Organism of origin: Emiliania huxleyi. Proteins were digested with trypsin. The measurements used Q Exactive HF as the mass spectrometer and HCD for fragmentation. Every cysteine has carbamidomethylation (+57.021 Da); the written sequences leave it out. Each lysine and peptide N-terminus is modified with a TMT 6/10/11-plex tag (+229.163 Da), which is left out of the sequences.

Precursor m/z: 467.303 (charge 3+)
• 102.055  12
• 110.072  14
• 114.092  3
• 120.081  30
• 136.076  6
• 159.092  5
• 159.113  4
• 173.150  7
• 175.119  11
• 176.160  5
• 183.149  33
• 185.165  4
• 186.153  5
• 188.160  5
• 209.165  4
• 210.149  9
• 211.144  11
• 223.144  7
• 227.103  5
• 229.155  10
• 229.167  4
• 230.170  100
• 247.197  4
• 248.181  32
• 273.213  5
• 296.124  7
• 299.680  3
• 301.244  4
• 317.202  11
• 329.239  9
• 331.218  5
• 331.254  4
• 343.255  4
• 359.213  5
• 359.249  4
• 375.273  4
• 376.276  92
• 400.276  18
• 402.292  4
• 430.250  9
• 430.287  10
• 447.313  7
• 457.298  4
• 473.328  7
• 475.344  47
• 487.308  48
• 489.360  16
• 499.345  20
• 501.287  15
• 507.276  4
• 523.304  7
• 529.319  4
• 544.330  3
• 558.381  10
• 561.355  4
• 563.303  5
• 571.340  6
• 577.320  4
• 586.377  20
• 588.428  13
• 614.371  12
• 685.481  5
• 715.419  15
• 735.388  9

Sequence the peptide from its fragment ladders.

The neutral mass calculated from the precursor m/z 467.303 and charge 3+ is 1398.887 Da.

With water plus a proton (19.018) as the starting point, the y ladder from the C-terminus reads:
y1 376.276: +357.258 = K(+229.16)
y2 475.344: +99.068 = V
y3 588.428: +113.084 = L/I
y4 685.481: +97.053 = P
Taking the last y ion from MH+ leaves 714.41 = an unassigned stretch

b ladder from the N-terminus, baseline proton = 1.007:
b1 317.202: +316.195 = S with the terminal +229.16
b2 430.287: +113.085 = L/I
b3 487.308: +57.021 = G
b4 586.377: +99.069 = V
b5 715.419: +129.042 = E

Match: SLGVEPLVK, calculated mass 1398.885 Da. Note that the steps do not separate L from I.

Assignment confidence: 99%
Ion assignments:
m/z 102.055: Imm-E
m/z 230.170: tag ion
m/z 317.202: b1
m/z 359.249: y1-NH3
m/z 376.276: y1
m/z 402.292: a2
m/z 430.287: b2
m/z 457.298: y6²⁺
m/z 475.344: y2
m/z 487.308: b3
m/z 558.381: a4
m/z 586.377: b4
m/z 588.428: y3
m/z 685.481: y4
m/z 715.419: b5